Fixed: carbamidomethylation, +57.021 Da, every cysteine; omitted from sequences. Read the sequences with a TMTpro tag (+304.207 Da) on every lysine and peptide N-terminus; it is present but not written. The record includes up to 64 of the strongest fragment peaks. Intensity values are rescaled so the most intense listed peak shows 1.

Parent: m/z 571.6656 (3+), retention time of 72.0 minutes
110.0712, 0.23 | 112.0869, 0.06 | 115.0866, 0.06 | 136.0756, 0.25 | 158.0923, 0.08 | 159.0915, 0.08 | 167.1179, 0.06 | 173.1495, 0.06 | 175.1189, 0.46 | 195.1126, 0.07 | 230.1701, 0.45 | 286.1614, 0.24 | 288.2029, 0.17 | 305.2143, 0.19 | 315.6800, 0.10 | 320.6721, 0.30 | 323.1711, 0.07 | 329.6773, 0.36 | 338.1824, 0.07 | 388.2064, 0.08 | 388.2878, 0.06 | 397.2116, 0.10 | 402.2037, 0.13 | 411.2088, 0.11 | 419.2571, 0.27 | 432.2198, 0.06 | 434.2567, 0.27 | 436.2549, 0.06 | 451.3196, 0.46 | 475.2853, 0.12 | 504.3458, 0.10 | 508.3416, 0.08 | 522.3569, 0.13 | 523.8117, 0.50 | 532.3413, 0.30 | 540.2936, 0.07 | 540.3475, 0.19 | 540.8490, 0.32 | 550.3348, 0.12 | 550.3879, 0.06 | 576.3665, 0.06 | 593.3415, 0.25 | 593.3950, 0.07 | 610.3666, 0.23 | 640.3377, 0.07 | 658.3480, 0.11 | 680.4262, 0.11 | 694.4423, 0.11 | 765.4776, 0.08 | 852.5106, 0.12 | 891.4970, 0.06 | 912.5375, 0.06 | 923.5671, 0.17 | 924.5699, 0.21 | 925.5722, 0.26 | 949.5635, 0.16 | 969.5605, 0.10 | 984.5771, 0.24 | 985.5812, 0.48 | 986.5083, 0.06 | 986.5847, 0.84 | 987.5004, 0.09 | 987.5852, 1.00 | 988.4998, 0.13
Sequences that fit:
  EHSYVLSAAK [99%]
Elemental formula: C65[13C]14H127N15[15N]4O22; Theoretical neutral mass: 1711.9754 Da; Mass error: -0.3 ppm; Matched intensity: 27%; Cleavages seen: 8 of 9; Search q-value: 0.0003; Protein match: Zinc finger protein 185 (ZNF185, O15231); Position in protein: 192-201; Observed mass: 1711.975 Da; Residues the ladder does not order: V5-L6
Labelled peaks: 451.3196 [y1+] | 329.6773 [b3++] | 320.6721 [b3-H2O++] | 434.2567 [b1+] | 136.0756 [imm(Y)] | 286.1614 [b2++] | 110.0712 [imm(H)] | 305.2143 [cleaved tag] | 402.2037 [b4-H2O++] | 522.3569 [y2+] | 411.2088 [b4++] | 680.4262 [y4+] | 658.3480 [b3+] | 504.3458 [y2-H2O+] | 640.3377 [b3-H2O+] | 593.3950 [y3+] | 576.3665 [y3-NH3+]

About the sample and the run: Organism(s): Homo sapiens. Digested with trypsin. MS2 spectra: HCD, acquired on Orbitrap Exploris 480.